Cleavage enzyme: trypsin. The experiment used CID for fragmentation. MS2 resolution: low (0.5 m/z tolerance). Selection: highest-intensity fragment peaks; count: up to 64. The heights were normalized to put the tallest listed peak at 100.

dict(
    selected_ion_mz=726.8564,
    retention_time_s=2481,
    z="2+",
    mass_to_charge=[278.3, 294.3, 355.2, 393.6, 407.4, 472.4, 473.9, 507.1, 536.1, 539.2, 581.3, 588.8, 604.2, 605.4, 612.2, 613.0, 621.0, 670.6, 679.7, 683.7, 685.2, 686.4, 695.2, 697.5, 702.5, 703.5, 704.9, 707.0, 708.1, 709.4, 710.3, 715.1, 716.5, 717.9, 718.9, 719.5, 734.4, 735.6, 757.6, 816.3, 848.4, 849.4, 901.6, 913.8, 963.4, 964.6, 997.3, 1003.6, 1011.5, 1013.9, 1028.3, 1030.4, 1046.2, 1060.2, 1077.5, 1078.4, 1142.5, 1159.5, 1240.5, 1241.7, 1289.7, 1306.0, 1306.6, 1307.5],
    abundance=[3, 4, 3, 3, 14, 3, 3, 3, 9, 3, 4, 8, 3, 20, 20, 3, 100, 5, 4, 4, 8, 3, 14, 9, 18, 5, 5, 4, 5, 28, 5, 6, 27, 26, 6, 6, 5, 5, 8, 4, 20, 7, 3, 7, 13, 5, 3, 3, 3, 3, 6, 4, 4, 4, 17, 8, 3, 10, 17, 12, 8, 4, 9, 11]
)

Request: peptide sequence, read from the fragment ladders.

The neutral mass of the precursor (m/z 726.8564, 2+) is 1451.698 Da.

y series from the C-terminal end, starting value H2O + H+ (19.018):
y2 294.3: +275.3 = perhaps F + K/Q, or K/Q + M(+15.99) (order unknown)
y3 407.4: +113.1 = L/I
y4 536.1: +128.7 = E
y6 734.4: +198.3 = perhaps P + T, or V + V (order unknown)
y7 848.4: +114.0 = N
y8 963.4: +115.0 = D
y9 1077.5: +114.1 = N
y10 1240.5: +163.0 = Y
Remaining mass between the last y ion and MH+: 212.2 = perhaps D + P, or L/I + V (order unknown)

b series, N-terminal residue first, counted from a proton (1.007):
b(n) 605.4: +604.4 = residues left unassigned
b(n) 816.3: +210.9 = perhaps N + P (order unknown)
b(n) 1159.5: +343.2 = residues left unassigned
b(n) 1306.6: +147.1 = a gap consistent with F, or M(+15.99)
Remainder from the last b ion to MH+ minus water: 128.1 = K/Q

The complement of y 734.4 lies 97.0 from b 816.3: P
The complement of y 536.1 lies 101.3 from b 816.3: T

These singly charged ions give only part of the sequence: <212.2>YNDNPTEL<147.1>(K/Q). Mass does not tell L from I, so L stands for either.

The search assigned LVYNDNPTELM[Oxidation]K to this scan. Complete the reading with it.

212.2: LV, 212.152 by calculation
147.1: M[Oxidation], 147.035 by calculation
The whole peptide comes to 1451.697 Da, against 1451.698 measured.

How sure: 0.99
Ion assignments: y2+ at 294.3, y3+ at 407.4, y4+ at 536.1, y6+ at 734.4, y7+ at 848.4, y8+ at 963.4, y9+ at 1077.5, y9++ at 539.2, y10+ at 1240.5, y10++ at 621.0, b5+ at 605.4, b7+ at 816.3, b10+ at 1159.5, b11+ at 1306.6, b10-NH3+ at 1142.5, b11-NH3+ at 1289.7, prec-H2O++ at 717.9, y7+ isotope at 849.4, y8+ isotope at 964.6, y9+ isotope at 1078.4, y10+ isotope at 1241.7